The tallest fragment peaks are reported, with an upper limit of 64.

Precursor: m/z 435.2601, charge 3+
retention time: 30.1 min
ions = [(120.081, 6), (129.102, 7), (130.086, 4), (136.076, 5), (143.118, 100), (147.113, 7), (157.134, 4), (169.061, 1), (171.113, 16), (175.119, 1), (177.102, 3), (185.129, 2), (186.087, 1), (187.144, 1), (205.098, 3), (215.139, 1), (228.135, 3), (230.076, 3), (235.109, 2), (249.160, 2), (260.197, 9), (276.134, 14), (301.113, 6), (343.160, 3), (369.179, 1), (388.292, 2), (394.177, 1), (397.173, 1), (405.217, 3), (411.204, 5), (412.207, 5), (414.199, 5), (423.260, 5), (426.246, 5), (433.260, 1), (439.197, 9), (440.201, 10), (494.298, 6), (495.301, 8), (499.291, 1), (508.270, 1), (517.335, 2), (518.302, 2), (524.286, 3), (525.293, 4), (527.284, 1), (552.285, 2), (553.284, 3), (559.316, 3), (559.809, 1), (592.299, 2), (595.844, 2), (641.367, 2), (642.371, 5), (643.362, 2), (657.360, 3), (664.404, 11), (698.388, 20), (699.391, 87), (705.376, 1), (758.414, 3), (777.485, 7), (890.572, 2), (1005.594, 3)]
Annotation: {"147.113": "y1 +K", "260.197": "y2 +L", "388.292": "y3 +K", "517.335": "y4 +E", "664.404": "y5 +F", "777.485": "y6 +I", "890.572": "y7 +L", "1005.594": "y8 +D", "595.844": "y10^2+ +AN", "185.129": "b2 +IA", "414.199": "b4 +ND", "527.284": "b5 +L", "129.102": "y1-H2O", "130.086": "y1-NH3", "494.298": "y8-H2O^2+", "397.173": "b4-NH3", "157.134": "a2", "499.291": "a5", "120.081": "immonium F"}
Best match: IANDLIFEKLK
Confidence: 99%
Close rivals: none close
Error: +2.9 ppm
Explained intensity: 19%
Bonds covered: 10 of 10
Source protein: Chemotaxis methyl-accepting receptor HlyB-like 4HB MCP domain-containing protein (Celly_0932, F0RDL5)
Protein positions: 47-57
Specificity: one end was not made by the enzyme
Residues the ladder does not order: none

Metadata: Species listed for the study: Cellulophaga lytica and Pseudosulfitobacter pseudonitzschiae. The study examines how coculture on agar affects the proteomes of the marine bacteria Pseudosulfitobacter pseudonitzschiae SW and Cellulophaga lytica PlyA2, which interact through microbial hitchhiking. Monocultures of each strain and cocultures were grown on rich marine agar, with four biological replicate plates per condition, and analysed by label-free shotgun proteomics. The enzyme used for digestion was trypsin. The mass spectrometer used was Orbitrap Exploris 480, with HCD as the fragmentation method.